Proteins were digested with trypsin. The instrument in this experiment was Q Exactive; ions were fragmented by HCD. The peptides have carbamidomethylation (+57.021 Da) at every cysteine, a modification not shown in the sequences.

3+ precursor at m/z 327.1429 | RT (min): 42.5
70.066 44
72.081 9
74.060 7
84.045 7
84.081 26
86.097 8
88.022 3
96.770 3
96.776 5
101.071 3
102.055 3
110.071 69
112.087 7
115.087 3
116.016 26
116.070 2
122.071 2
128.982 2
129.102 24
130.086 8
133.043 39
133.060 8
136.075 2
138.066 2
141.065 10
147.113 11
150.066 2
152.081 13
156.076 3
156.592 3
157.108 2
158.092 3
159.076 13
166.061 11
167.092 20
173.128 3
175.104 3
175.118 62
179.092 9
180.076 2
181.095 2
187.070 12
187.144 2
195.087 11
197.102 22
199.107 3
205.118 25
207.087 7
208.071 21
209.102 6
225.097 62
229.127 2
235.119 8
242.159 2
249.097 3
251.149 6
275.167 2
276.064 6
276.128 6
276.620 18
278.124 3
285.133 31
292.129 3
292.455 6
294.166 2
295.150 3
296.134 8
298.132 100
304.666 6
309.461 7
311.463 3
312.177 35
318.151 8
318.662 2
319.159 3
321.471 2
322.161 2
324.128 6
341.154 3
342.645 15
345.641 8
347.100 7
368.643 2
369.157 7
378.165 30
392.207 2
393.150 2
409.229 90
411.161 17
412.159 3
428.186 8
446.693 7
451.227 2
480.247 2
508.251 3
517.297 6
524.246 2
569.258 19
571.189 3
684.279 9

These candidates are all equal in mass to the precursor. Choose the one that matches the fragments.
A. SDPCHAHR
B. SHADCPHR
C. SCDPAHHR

SHADCPHR, option B.

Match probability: 0.99
Fragment assignments:
mz,ion
175.118,y1
312.177,y2
156.592,y2 2+
409.229,y3
205.118,y3 2+
569.258,y4
285.133,y4 2+
684.279,y5
342.645,y5 2+
378.165,y6 2+
446.693,y7 2+
298.132,y7 3+
225.097,b2
296.134,b3
411.161,b4
571.189,b5
157.108,y1-H2O
158.092,y1-NH3
294.166,y2-H2O
295.150,y2-NH3
392.207,y3-NH3
276.620,y4-NH3 2+
369.157,y6-H2O 2+
207.087,b2-H2O
278.124,b3-H2O
393.150,b4-H2O
197.102,a2
159.076,internal AD-CO
187.070,internal AD
209.102,internal HA
235.119,internal PH
276.064,internal DC
324.128,internal HAD
347.100,internal ADC
70.066,imm(P)
110.071,imm(H)
112.087,imm(R-NH3)
133.043,imm(C(cam))